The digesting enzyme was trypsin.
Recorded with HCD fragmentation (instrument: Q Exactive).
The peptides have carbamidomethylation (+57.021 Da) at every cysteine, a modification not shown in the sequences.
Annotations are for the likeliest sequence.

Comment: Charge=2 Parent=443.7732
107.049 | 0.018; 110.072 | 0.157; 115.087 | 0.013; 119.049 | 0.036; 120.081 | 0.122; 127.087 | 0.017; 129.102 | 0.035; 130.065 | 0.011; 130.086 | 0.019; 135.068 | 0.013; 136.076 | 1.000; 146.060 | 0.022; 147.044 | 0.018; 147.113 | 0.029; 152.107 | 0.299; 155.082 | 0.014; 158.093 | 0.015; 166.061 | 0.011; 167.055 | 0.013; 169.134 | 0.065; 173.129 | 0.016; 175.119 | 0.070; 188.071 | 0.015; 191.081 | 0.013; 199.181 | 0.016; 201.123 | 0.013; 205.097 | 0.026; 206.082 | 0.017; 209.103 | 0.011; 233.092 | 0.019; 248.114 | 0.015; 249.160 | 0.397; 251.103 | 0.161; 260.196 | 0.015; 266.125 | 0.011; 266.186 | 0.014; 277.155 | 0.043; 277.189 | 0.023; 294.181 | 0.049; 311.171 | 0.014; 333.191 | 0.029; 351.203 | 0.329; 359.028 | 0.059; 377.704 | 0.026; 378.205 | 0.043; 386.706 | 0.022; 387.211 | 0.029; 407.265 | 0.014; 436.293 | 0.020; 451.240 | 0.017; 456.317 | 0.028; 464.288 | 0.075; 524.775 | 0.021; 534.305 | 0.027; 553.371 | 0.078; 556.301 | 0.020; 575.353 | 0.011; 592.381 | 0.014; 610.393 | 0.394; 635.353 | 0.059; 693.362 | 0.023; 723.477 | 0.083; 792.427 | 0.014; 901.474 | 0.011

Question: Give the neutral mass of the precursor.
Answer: Evaluating 2 × (m/z − 1.00728) gives 885.532 Da.

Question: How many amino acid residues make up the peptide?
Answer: Residue count: 7.

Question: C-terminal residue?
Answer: Lysine (K).

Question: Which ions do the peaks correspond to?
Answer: 147.113 = y1 | 260.196 = y2 | 456.317 = y3 | 553.371 = y4 | 277.189 = y4++ | 610.393 = y5 | 723.477 = y6 | 277.155 = b2 | 129.102 = y1-H2O | 130.086 = y1-NH3 | 249.160 = a2 | 127.087 = int(GP-CO) | 155.082 = int(GP) | 266.186 = int(PK[+68.0262]-CO) | 294.181 = int(PK[+68.0262]) | 351.203 = int(GPK[+68.0262]) | 407.265 = int(PK[+68.0262]L) | 464.288 = int(LGPK[+68.0262]) | 136.076 = imm(Y)

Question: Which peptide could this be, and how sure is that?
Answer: YLGPK[+68.0262]LK
Match confidence: near certain, 99%
Other contenders: none in contention

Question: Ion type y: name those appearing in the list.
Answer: y1, y2, y3, y4, y5 and y6.

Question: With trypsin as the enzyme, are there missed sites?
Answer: It has none.